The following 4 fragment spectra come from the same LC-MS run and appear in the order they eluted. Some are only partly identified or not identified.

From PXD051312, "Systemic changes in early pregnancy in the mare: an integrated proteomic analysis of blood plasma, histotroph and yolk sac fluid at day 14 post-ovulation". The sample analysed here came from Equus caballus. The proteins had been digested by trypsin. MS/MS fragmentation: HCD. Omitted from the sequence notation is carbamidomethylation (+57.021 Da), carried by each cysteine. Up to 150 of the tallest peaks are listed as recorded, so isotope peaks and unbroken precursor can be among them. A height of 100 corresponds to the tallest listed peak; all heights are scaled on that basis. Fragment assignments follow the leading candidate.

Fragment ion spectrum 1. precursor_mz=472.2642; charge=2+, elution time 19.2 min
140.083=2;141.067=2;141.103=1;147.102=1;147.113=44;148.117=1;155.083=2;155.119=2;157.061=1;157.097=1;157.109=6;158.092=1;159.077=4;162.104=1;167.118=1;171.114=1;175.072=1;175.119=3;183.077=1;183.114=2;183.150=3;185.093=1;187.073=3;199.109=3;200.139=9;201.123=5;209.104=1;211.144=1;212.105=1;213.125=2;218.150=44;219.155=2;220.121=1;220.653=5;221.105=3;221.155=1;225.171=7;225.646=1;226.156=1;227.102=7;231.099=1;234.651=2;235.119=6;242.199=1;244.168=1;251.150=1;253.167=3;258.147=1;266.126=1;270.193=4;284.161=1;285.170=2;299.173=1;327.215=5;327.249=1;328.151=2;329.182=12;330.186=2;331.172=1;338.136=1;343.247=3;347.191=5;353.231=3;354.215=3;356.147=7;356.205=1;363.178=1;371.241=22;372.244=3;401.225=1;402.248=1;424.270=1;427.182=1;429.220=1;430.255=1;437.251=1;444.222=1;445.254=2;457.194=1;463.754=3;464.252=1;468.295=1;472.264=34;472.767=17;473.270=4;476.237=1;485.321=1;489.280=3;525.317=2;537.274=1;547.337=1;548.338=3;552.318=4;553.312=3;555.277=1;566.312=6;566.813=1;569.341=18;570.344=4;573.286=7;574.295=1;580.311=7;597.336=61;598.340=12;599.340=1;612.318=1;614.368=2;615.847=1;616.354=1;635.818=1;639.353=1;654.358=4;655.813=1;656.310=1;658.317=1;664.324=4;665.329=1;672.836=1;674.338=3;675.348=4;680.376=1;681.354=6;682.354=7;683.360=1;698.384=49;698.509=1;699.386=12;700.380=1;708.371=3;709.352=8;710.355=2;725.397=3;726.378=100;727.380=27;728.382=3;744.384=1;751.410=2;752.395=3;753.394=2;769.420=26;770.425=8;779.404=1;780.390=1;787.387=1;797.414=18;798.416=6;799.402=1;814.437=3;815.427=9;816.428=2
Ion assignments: none made
Suggested sequence: not identified
Neutral mass: 942.514 Da

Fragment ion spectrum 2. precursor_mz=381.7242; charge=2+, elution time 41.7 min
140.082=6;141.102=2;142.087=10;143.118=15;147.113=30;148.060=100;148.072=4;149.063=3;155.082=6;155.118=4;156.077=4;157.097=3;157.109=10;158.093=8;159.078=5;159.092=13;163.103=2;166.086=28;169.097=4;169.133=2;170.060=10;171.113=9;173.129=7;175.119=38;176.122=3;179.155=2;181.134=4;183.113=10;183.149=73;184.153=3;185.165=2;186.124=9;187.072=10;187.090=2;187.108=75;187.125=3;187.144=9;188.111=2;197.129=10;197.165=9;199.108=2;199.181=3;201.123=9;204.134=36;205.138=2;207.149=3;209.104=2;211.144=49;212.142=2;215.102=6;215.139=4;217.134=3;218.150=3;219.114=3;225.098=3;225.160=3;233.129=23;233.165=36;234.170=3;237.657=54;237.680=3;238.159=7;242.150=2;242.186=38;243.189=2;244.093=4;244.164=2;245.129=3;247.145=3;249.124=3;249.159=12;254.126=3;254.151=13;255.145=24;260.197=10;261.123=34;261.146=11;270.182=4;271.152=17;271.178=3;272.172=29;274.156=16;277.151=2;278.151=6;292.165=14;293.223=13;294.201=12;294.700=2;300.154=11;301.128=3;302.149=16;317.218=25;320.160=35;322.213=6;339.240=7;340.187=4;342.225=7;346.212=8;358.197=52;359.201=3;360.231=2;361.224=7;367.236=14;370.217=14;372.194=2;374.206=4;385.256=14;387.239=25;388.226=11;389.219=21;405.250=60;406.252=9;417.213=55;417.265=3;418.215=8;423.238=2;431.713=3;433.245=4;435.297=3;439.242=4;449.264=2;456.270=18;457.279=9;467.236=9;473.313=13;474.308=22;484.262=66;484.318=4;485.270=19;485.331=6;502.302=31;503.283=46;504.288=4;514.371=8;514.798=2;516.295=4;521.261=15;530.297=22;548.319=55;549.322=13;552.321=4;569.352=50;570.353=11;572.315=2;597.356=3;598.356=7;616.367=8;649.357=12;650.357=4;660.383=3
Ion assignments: none made
Suggested sequence: none found
Neutral mass: 761.434 Da

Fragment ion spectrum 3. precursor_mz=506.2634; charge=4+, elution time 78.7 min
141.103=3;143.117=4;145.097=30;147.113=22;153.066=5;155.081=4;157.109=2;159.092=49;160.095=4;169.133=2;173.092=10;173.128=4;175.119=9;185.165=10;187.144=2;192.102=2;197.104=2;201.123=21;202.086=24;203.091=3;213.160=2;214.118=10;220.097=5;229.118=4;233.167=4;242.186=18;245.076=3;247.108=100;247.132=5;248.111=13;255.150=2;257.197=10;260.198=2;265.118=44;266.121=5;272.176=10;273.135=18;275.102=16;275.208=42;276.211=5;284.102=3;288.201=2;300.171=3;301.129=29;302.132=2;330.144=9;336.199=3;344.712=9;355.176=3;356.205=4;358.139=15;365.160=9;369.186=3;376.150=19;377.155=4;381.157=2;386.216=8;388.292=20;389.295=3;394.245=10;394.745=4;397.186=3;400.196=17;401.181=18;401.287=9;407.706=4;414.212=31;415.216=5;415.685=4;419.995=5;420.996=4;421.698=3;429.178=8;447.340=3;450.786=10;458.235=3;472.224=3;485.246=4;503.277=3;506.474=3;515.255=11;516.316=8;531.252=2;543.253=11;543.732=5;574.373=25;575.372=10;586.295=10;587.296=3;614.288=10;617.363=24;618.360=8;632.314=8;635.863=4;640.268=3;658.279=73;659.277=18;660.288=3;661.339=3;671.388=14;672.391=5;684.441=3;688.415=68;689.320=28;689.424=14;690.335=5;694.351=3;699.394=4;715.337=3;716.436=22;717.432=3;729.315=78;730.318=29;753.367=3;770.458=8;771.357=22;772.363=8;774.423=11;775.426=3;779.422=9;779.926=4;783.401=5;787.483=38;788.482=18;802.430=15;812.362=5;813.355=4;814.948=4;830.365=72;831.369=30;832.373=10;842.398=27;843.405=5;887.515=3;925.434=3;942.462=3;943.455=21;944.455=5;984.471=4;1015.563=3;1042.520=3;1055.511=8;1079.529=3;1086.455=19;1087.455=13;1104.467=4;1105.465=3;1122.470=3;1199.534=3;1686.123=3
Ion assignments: [(147.113, "y1"), (159.092, "immonium W"), (160.095, "immonium W M+1"), (257.197, "y2-H2O"), (265.118, "a2"), (266.121, "a2 M+1"), (275.102, "b2-H2O"), (275.208, "y2"), (276.211, "y2 M+1"), (336.199, "y5-NH3²⁺"), (344.712, "y5²⁺"), (376.150, "b3-H2O"), (377.155, "b3-H2O M+1"), (386.216, "internal-TAGR"), (388.292, "y3"), (389.295, "y3 M+1"), (394.245, "y6²⁺"), (394.745, "y6²⁺ M+1"), (400.196, "internal-VNW"), (414.212, "internal-NWL"), (415.216, "internal-NWL M+1"), (450.786, "y7²⁺"), (574.373, "y4"), (575.372, "y4 M+1"), (671.388, "y5-NH3"), (672.391, "y5-NH3 M+1"), (688.415, "y5"), (689.424, "y5 M+1"), (770.458, "y6-NH3"), (779.422, "y13²⁺"), (779.926, "y13²⁺ M+1"), (787.483, "y6"), (788.482, "y6 M+1"), (814.948, "y14²⁺"), (1104.467, "b10-H2O"), (1105.465, "b10-H2O M+1"), (1122.470, "b10")]
Suggested sequence: EYTAGREAEDIVNWLKK (99%)
Mods: none
Elemental formula: C90H140N24O29
Share of listed intensity explained: 32%
Protein match: Protein disulfide-isomerase (P4HB, A0A9L0RNA6)
Residues: 149-165
Neutral mass: 2021.024 Da
Residues the ladder does not order: E1-T3, G5-D10

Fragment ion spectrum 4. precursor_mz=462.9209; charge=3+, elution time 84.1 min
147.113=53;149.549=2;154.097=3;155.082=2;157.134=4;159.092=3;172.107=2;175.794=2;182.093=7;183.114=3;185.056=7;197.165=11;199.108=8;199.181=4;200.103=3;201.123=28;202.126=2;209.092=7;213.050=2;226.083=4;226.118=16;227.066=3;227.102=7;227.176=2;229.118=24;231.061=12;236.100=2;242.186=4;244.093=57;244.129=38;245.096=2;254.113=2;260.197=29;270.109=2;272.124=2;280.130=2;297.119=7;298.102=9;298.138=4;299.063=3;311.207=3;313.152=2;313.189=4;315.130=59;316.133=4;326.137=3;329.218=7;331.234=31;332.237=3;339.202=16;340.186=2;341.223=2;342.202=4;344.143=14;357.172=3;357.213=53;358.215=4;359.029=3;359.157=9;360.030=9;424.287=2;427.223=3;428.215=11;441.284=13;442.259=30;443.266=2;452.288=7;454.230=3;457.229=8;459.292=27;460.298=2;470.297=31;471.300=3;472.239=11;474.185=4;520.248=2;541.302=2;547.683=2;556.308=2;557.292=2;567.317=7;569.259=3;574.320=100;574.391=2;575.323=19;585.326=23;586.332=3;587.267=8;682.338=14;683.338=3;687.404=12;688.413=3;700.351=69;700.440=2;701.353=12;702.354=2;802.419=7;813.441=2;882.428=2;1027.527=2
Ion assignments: [(147.113, "y1"), (172.107, "internal-QA-CO"), (199.181, "internal-LL-CO"), (200.103, "internal-QA"), (201.123, "internal-DL-CO"), (202.126, "internal-DL-CO M+1"), (226.118, "b2-H2O"), (227.102, "b2-NH3"), (227.176, "internal-LL"), (229.118, "internal-DL"), (231.061, "internal-DD"), (242.186, "y2-H2O"), (244.093, "internal-DQ"), (244.129, "b2"), (245.096, "internal-DQ M+1"), (260.197, "y2"), (313.189, "internal-QAL"), (315.130, "internal-DQA"), (316.133, "internal-DQA M+1"), (329.218, "a3"), (331.234, "y3"), (332.237, "y3 M+1"), (339.202, "b3-H2O"), (340.186, "b3-NH3"), (342.202, "internal-DLL"), (344.143, "internal-LDD"), (357.213, "b3"), (358.215, "b3 M+1"), (428.215, "internal-LDQA"), (441.284, "y4-H2O"), (452.288, "b4-H2O"), (457.229, "internal-DLLD"), (459.292, "y4"), (460.298, "y4 M+1"), (470.297, "b4"), (471.300, "b4 M+1"), (520.248, "b9-NH3²⁺"), (556.308, "y5-H2O"), (557.292, "y5-NH3"), (567.317, "b5-H2O"), (574.320, "y5"), (575.323, "y5 M+1"), (585.326, "b5"), (586.332, "b5 M+1"), (682.338, "b6-H2O"), (683.338, "b6-H2O M+1"), (687.404, "y6"), (688.413, "y6 M+1"), (700.351, "b6"), (701.353, "b6 M+1"), (702.354, "b6 M+2"), (813.441, "b7")]
Suggested sequence: KDLLDDLDQALK (99%)
Mods: none
Elemental formula: C60H103N15O22
Share of listed intensity explained: 80%
Neutral mass: 1385.741 Da
Residues the ladder does not order: K1-D2